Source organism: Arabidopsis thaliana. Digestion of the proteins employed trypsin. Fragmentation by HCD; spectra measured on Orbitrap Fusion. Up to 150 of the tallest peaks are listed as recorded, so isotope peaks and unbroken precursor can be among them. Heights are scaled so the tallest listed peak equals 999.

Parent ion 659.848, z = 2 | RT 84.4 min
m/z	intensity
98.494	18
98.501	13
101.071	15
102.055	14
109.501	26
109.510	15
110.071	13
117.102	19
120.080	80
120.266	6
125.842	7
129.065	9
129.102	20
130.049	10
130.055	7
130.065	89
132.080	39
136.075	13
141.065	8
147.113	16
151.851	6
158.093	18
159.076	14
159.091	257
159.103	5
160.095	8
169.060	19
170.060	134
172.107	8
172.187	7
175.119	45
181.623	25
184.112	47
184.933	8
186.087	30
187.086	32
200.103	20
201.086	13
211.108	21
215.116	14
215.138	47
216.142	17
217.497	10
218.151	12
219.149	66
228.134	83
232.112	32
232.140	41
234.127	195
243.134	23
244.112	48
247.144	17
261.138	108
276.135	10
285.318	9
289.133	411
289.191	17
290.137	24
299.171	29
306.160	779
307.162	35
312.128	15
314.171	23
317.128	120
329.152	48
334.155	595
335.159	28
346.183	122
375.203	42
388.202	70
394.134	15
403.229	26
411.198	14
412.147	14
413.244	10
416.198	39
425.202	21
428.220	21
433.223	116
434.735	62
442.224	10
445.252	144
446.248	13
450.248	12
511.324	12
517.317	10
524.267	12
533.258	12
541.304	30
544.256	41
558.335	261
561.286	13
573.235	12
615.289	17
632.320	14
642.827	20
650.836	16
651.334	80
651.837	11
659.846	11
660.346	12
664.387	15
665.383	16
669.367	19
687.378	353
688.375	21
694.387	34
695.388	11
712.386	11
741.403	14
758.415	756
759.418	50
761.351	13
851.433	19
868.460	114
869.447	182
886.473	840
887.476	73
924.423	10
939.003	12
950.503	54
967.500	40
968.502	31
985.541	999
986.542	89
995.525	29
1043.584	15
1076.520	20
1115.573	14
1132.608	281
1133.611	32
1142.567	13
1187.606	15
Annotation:
175.12  y1
232.14  y2
346.18  y3
445.25  y4
558.34  y5
687.38  y6
758.42  y7
886.47  y8
985.54  y9
1132.61  y10
334.16  b2
433.22  b3
561.29  b4
632.32  b5
158.09  y1-NH3
215.12  y2-NH3
428.22  y4-NH3
541.30  y5-NH3
669.37  y6-H2O
868.46  y8-H2O
869.45  y8-NH3
434.74  y8-H2O++
1115.57  y10-NH3
544.26  b4-NH3
615.29  b5-NH3
306.16  a2
650.84  p-H2O++
651.33  p-NH3++
659.85  p++
172.11  int. QA-CO
200.10  int. QA
201.09  int. AE
215.14  int. EL-CO
219.15  int. FV-CO
228.13  int. VQ
243.13  int. EL
247.14  int. FV
299.17  int. VQA
314.17  int. AEL
375.20  int. FVQ
101.07  imm. Q
102.06  imm. E
120.08  imm. F
159.09  imm. W
160.10  imm. W iso1
216.14  int. EL-CO iso1
307.16  a2 iso1
335.16  b2 iso1
651.84  p-NH3++ iso1
660.35  p++ iso1
688.38  y6 iso1
759.42  y7 iso1
887.48  y8 iso1
986.54  y9 iso1
1133.61  y10 iso1
Peptide call: WFVQAELVNGR, secure
Monoisotopic mass: 1317.6830 Da
Backbone bonds with an ion: 10 of 10
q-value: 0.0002
Organism: Arabidopsis thaliana
Order not shown by the fragments: none